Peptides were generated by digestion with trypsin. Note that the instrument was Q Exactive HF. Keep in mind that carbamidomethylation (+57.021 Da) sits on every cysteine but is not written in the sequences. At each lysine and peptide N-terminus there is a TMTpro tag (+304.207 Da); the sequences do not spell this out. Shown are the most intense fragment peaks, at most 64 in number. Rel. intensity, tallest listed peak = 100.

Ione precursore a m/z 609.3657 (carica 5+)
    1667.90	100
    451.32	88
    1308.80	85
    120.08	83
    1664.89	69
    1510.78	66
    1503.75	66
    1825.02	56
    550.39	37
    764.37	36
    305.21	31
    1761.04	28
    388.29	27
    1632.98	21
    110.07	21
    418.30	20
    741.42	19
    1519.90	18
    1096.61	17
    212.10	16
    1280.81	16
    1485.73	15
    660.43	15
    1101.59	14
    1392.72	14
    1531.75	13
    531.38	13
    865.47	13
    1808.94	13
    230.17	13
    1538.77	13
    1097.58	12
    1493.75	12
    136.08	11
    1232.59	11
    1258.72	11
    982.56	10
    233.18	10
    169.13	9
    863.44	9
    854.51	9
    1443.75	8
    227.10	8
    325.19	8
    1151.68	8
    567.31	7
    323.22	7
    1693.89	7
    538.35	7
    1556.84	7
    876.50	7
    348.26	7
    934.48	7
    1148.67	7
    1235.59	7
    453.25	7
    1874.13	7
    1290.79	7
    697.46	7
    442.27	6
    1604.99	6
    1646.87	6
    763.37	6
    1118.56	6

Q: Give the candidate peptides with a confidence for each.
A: LLESEKPNLQILGTNSFVK
P(correct): 0.99

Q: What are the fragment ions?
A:
| m/z | ion |
|---|---|
| 451.32 | y1+ |
| 550.39 | y2+ |
| 697.46 | y3+ |
| 418.30 | b1+ |
| 531.38 | b2+ |
| 660.43 | b3+ |
| 876.50 | b5+ |
| 1308.80 | b6+ |
| 1519.90 | b8+ |
| 1632.98 | b9+ |
| 1761.04 | b10+ |
| 1874.13 | b11+ |
| 1151.68 | y8-H2O+ |
| 1290.79 | b6-H2O+ |
| 1280.81 | a6+ |
| 1604.99 | a9+ |
| 325.19 | internal PNL |
| 453.25 | internal PNLQ |
| 120.08 | imm F |
| 305.21 | intact tag |

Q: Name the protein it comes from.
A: EFR3 homolog B (Efr3b, A0A8I5ZM57), residues 106 to 124.